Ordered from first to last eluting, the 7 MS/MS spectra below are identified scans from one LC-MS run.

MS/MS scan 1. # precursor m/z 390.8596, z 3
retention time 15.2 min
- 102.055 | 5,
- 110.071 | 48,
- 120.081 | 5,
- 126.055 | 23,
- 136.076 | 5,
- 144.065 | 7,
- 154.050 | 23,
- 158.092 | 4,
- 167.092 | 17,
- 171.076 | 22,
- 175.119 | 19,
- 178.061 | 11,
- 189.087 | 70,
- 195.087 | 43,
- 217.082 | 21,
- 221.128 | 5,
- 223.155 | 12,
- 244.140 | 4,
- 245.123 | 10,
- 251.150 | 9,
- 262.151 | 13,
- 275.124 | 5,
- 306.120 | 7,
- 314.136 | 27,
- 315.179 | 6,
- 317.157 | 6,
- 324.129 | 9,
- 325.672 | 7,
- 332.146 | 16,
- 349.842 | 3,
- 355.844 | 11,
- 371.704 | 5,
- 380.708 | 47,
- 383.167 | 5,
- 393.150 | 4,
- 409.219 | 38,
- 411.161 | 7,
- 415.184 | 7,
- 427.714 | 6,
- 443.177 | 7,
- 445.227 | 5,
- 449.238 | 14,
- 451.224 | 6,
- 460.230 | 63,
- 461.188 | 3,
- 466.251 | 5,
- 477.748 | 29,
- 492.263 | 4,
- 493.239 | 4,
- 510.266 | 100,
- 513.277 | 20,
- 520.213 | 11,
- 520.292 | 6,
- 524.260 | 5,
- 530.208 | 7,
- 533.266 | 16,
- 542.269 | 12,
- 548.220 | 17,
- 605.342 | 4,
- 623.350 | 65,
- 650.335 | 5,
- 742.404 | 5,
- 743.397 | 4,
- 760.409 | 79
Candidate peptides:
  SEGHHITFSR: 99%
Observed mass: 1169.557 Da
Identified fragments: 175.119 y1, 262.151 y2, 409.219 y3, 510.266 y4, 623.350 y5, 760.409 y6, 380.708 y6(2+), 449.238 y7(2+), 477.748 y8(2+), 542.269 y9(2+), 217.082 b2, 411.161 b4, 548.220 b5, 158.092 y1-NH3, 244.140 y2-H2O, 245.123 y2-NH3, 492.263 y4-H2O, 493.239 y4-NH3, 605.342 y5-H2O, 742.404 y6-H2O, 371.704 y6-H2O(2+), 533.266 y9-H2O(2+), 393.150 b4-H2O, 530.208 b5-H2O, 189.087 a2, 383.167 a4, 167.092 internal GH-CO, 195.087 internal GH, 223.155 internal HI-CO, 251.150 internal HI, 275.124 internal HH, 306.120 internal EGH-H2O, 324.129 internal EGH, 332.146 internal GHH, 445.227 internal GHHI, 461.188 internal EGHH, 102.055 Imm-E, 110.071 Imm-H, 120.081 Imm-F, 743.397 y6-H2O 13C

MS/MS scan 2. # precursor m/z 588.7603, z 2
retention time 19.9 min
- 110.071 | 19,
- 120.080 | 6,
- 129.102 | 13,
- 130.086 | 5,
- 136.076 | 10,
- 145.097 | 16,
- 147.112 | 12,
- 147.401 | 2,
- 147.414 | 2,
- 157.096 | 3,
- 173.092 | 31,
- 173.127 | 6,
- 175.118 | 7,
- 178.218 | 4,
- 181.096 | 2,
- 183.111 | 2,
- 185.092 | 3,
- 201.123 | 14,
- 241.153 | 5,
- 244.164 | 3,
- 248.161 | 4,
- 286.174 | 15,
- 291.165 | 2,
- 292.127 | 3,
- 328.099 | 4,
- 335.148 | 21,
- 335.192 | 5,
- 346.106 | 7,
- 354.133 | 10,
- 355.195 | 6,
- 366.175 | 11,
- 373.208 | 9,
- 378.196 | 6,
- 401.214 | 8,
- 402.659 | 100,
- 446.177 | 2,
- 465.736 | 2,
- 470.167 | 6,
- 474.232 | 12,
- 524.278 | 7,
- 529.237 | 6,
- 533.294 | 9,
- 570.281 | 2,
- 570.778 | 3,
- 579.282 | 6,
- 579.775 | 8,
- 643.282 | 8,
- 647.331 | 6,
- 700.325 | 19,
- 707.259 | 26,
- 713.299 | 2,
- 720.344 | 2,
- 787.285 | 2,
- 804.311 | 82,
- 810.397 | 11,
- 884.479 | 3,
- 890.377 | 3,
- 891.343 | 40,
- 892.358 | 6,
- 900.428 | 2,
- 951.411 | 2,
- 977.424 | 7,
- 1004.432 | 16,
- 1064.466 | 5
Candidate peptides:
  TALSPPC[Carbamidomethyl]DC[Carbamidomethyl]R: 99%
Observed mass: 1175.506 Da
Identified fragments: 175.118 y1, 335.148 y2, 707.259 y5, 354.133 y5(2+), 804.311 y6, 402.659 y6(2+), 891.343 y7, 446.177 y7(2+), 1004.432 y8, 173.092 b2, 286.174 b3, 373.208 b4, 787.285 y6-NH3, 355.195 b4-H2O, 145.097 a2, 157.096 internal SP-CO, 173.127 internal LS-CO, 183.111 internal LS-H2O, 185.092 internal SP, 201.123 internal LS, 470.167 internal PPC[Carbamidomethyl]D, 892.358 y7 13C

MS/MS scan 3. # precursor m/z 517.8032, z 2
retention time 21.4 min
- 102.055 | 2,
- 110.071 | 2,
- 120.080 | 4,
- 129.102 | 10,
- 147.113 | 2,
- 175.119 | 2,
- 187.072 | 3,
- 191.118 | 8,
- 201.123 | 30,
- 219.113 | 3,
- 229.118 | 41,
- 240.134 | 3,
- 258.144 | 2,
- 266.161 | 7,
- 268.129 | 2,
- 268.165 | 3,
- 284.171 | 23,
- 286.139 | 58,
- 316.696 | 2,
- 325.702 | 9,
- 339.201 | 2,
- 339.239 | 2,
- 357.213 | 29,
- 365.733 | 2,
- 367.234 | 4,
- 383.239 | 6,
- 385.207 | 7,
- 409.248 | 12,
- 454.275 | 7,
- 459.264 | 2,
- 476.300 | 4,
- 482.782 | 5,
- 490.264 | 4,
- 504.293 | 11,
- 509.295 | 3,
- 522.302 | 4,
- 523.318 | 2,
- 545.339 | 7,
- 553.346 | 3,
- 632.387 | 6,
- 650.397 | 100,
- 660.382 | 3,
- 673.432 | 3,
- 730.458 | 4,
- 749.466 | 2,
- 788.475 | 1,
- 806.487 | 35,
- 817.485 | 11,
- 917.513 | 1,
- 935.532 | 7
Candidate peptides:
  VEGVPVAVHK: 99%
Observed mass: 1033.592 Da
Identified fragments: 147.113 y1, 284.171 y2, 383.239 y3, 454.275 y4, 553.346 y5, 650.397 y6, 325.702 y6(2+), 749.466 y7, 806.487 y8, 935.532 y9, 229.118 b2, 286.139 b3, 385.207 b4, 129.102 y1-H2O, 266.161 y2-H2O, 917.513 y9-H2O, 459.264 y9-H2O(2+), 268.129 b3-H2O, 201.123 a2, 258.144 a3, 357.213 a4, 187.072 internal EG, 268.165 internal PVA, 367.234 internal VPVA, 504.293 internal PVAVH, 102.055 Imm-E, 110.071 Imm-H
Further peaks fit a co-eluting peptide: AFSGKGSLIR (2+), giving 175.119 y1, 219.113 b2, 545.339 y5, 673.432 y6, 730.458 y7, 817.485 y8

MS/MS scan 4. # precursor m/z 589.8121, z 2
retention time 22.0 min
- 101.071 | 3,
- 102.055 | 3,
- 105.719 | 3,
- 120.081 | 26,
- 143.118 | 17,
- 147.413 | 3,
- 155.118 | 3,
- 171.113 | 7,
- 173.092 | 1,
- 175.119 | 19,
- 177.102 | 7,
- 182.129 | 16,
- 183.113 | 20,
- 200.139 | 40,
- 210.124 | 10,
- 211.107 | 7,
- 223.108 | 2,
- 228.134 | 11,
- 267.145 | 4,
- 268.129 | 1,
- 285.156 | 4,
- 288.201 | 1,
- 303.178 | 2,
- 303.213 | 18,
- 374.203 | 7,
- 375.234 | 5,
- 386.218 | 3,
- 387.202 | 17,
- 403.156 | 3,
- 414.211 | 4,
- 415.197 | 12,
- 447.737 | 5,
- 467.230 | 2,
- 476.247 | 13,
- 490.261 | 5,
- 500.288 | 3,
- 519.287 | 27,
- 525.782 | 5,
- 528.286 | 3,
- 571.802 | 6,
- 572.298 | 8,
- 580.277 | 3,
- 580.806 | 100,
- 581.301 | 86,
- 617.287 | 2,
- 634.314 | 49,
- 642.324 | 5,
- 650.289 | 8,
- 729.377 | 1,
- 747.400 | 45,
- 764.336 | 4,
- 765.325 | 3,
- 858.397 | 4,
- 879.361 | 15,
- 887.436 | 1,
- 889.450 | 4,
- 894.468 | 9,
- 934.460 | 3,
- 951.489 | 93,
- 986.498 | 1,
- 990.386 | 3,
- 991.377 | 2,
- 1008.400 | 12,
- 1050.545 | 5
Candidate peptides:
  QVGFIDSEKR: 99%
Observed mass: 1177.610 Da
Identified fragments: 175.119 y1, 303.213 y2, 519.287 y4, 634.314 y5, 747.400 y6, 374.203 y6(2+), 894.468 y7, 447.737 y7(2+), 951.489 y8, 476.247 y8(2+), 525.782 y9(2+), 228.134 b2, 285.156 b3, 617.287 y5-NH3, 934.460 y8-NH3, 210.124 b2-H2O, 211.107 b2-NH3, 267.145 b3-H2O, 268.129 b3-NH3, 414.211 b4-H2O, 415.197 b4-NH3, 528.286 b5-NH3, 642.324 b6-H2O, 858.397 b8-H2O, 986.498 b9-H2O, 101.071 a1, 200.139 a2, 580.806 precursor-H2O(2+), 581.301 precursor-NH3(2+), 102.055 Imm-E, 120.081 Imm-F

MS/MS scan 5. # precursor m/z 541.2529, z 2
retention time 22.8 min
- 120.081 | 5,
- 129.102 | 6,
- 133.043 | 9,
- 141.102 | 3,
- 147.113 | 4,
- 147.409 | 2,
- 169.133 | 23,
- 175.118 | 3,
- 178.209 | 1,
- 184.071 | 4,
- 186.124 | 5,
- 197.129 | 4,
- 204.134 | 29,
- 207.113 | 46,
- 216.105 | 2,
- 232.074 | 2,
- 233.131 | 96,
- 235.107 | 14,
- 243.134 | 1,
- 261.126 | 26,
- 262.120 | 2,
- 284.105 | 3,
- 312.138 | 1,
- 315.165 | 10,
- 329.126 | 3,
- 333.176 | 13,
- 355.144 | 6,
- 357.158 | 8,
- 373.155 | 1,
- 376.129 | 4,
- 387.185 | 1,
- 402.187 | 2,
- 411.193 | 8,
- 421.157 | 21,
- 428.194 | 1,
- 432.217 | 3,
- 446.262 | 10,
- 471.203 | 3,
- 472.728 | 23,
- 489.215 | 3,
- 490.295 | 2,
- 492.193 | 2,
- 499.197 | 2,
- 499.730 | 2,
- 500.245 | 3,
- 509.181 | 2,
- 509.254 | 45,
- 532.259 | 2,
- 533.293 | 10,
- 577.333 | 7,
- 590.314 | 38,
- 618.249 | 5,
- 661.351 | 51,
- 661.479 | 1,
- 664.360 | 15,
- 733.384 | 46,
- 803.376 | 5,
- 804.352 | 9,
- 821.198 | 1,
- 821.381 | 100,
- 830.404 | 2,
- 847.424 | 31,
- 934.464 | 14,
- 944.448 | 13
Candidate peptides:
  M[Oxidation]LC[Carbamidomethyl]AGSLEGK: 99%
Observed mass: 1080.491 Da
Identified fragments: 147.113 y1, 204.134 y2, 333.176 y3, 446.262 y4, 533.293 y5, 590.314 y6, 661.351 y7, 821.381 y8, 411.193 y8(2+), 934.464 y9, 261.126 b2, 421.157 b3, 492.193 b4, 129.102 y1-H2O, 186.124 y2-H2O, 315.165 y3-H2O, 803.376 y8-H2O, 804.352 y8-NH3, 402.187 y8-H2O(2+), 197.129 b2-CH4SO, 357.158 b3-CH4SO, 428.194 b4-CH4SO, 233.131 a2, 509.254 precursor-CH4SO(2+), 232.074 internal C[Carbamidomethyl]A, 243.134 internal LE, 376.129 internal C[Carbamidomethyl]AGS, 387.185 internal GSLE, 133.043 Imm-C(cam)

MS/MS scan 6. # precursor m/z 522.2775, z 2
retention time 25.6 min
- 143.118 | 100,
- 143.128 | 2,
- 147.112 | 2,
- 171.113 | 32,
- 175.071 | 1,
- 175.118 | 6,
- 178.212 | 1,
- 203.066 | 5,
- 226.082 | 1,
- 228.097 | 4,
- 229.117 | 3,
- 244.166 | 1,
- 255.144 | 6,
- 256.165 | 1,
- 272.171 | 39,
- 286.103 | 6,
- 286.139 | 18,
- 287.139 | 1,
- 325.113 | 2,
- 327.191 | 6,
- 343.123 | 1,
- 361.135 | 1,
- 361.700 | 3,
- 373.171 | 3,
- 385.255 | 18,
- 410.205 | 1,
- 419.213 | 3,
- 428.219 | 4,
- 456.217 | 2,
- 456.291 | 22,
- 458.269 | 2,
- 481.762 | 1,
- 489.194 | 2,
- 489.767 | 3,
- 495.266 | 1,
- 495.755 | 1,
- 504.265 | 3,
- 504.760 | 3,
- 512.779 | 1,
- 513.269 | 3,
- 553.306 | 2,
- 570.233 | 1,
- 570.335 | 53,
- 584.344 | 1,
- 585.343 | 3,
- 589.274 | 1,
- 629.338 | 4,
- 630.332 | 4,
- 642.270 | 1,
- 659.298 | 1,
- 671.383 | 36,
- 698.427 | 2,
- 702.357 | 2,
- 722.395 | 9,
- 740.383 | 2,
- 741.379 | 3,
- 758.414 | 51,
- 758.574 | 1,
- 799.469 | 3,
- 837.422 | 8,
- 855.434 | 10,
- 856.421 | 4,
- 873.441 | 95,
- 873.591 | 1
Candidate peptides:
  GIDSTNALPR: 99%
Observed mass: 1042.540 Da
Identified fragments: 175.118 y1, 272.171 y2, 385.255 y3, 456.291 y4, 570.335 y5, 671.383 y6, 758.414 y7, 873.441 y8, 171.113 b2, 286.139 b3, 373.171 b4, 659.298 b7, 255.144 y2-NH3, 553.306 y5-NH3, 327.191 y6-H2O(2+), 855.434 y8-H2O, 856.421 y8-NH3, 428.219 y8-H2O(2+), 642.270 b7-NH3, 143.118 a2, 513.269 precursor-H2O(2+), 175.071 internal DS-CO, 203.066 internal DS, 229.117 internal ID, 287.139 internal TNA

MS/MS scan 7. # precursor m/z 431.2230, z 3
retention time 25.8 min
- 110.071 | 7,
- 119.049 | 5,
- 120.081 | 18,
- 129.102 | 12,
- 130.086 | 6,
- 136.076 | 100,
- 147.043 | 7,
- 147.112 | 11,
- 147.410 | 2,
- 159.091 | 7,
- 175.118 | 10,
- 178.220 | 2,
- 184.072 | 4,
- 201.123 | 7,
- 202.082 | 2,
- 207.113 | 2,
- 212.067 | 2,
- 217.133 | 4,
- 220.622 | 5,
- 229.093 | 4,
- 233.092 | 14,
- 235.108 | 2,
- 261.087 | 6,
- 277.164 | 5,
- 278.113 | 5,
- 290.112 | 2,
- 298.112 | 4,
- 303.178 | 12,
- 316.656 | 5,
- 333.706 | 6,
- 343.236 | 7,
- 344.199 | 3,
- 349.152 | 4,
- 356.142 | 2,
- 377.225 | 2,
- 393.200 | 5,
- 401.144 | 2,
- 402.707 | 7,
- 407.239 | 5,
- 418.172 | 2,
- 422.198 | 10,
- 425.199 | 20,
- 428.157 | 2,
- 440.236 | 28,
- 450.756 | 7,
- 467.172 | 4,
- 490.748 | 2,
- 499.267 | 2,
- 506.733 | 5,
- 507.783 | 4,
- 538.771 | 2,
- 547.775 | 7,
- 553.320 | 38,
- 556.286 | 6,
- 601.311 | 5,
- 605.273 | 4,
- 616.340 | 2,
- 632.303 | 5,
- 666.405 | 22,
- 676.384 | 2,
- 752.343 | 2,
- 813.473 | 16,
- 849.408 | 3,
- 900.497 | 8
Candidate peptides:
  YNNSFILHQR: 99%
Observed mass: 1290.647 Da
Identified fragments: 175.118 y1, 303.178 y2, 440.236 y3, 220.622 y3(2+), 553.320 y4, 277.164 y4(2+), 666.405 y5, 333.706 y5(2+), 813.473 y6, 407.239 y6(2+), 900.497 y7, 450.756 y7(2+), 507.783 y8(2+), 278.113 b2, 499.267 y8-NH3(2+), 556.286 y9-NH3(2+), 261.087 b2-NH3, 184.072 internal NS-H2O, 202.082 internal NS, 207.113 internal SF-CO, 229.093 internal NN, 235.108 internal SF, 349.152 internal NSF, 110.071 Imm-H, 120.081 Imm-F, 136.076 Imm-Y

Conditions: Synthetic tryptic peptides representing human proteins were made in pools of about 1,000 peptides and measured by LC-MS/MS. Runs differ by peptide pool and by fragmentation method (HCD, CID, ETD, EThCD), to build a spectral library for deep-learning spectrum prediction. Recorded for this sample: run type: standard; material: synthetic tryptic peptide pool. MS instrument: Orbitrap Fusion ETD | fragmentation: HCD. These are synthetic peptides, not a digest.